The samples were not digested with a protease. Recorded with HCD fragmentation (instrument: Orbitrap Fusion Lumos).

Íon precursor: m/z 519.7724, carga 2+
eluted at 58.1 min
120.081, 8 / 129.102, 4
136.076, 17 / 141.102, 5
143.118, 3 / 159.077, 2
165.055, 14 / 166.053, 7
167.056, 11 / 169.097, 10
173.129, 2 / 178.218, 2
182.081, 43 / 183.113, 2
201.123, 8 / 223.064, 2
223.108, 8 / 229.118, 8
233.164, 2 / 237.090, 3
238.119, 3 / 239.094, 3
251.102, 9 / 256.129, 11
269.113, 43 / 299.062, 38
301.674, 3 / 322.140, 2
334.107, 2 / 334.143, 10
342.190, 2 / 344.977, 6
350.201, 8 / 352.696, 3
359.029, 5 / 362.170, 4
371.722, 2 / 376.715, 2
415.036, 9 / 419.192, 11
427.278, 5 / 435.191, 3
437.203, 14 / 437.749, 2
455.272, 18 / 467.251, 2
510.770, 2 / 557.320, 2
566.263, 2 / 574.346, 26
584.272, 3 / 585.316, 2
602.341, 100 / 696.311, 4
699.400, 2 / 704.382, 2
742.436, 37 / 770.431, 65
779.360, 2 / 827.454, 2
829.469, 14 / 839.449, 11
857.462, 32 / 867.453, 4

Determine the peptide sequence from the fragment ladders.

Neutral mass 1037.530 Da (precursor m/z 519.7724, 2+).

y series, C-terminal end first, starting from the mass of water plus a proton (19.018):
y1 182.081: +163.063 = Y
y2 269.113: +87.032 = S
y4 437.203: +168.090 = a gap (could be A + P, in either order)
y5 584.272: +147.069 = F
Last y -> MH+ (whole peptide): 454.27 = an unread stretch

For the b series, read from the N-terminus and start from a proton (1.007):
b(n) 342.190: +341.183 = an unread stretch
b(n) 455.272: +113.082 = L/I
b(n) 602.341: +147.069 = F
b(n) 699.400: +97.059 = P
b(n) 770.431: +71.031 = A
b(n) 857.462: +87.031 = S
Last b ion to MH+ minus water: 163.06 = Y

Reading, N- to C-terminus: <341.183>LFPASY (unresolved stretches are given as masses). Leu and Ile weigh the same, so both are written L.

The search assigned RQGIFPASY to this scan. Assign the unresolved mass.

341.183 = RQG (calculated 341.181)
Whole peptide: calculated 1037.529 Da, measured 1037.530.

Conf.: 99%
Fragment ions:
  182.081 y1 +Y
  269.113 y2 +S
  437.203 y4 +PA
  584.272 y5 +F
  342.190 b3 +RQG
  455.272 b4 +I
  602.341 b5 +F
  301.674 b5++
  699.400 b6 +P
  350.201 b6++
  770.431 b7 +A
  857.462 b8 +S
  251.102 y2-H2O
  322.140 y3-H2O
  419.192 y4-H2O
  566.263 y5-H2O
  585.316 b5-NH3
  376.715 b7-H2O++
  839.449 b8-H2O
  427.278 a4
  574.346 a5
  742.436 a7
  829.469 a8
  510.770 parent-H2O++
  141.102 PA-CO internal
  159.077 AS internal
  169.097 PA internal
  238.119 PAS-H2O internal
  256.129 PAS internal
  120.081 immonium F
  136.076 immonium Y